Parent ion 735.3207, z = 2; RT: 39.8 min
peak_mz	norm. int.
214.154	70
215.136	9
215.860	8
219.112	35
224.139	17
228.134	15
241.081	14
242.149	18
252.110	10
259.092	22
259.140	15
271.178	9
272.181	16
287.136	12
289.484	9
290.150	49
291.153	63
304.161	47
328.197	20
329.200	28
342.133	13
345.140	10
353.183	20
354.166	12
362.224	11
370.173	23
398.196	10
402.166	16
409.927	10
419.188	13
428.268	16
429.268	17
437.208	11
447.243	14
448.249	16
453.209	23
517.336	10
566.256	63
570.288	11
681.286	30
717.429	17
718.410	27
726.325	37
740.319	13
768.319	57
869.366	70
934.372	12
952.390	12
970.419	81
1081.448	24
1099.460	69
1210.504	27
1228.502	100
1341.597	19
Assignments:
304.161,y2
419.188,y3
566.256,y4
681.286,y5
768.319,y6
869.366,y7
970.419,y8
1099.460,y9
1228.502,y10
1341.597,y11
242.149,b2
287.136,y2-NH3
402.166,y3-NH3
952.390,y8-H2O
1081.448,y9-H2O
1210.504,y10-H2O
224.139,b2-H2O
353.183,b3-H2O
354.166,b3-NH3
214.154,a2
726.325,prec-H2O(2+)
241.081,internal EE-H2O
259.092,internal EE
Rank 1: QIEETTSDFDRE (near certain, 99%)
Chemical formula: C60H92N16O27; Precursor error: -3.4 ppm; Explained intensity: 61%; Precursor neutral mass: 1468.627 Da; Termini: one end was not made by the enzyme

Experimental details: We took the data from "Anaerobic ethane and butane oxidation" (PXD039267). Experimental condition: organism: enrichment culture dominated by Candidatus Alkanivorans nitratireducens; material: enrichment culture cells; treatment: butane and nitrate; time: Phase 1 (nitrate reduction); setting: anaerobic bioreactor. Protease used: trypsin. The fragmentation method was HCD, and the measurements were made on Q Exactive.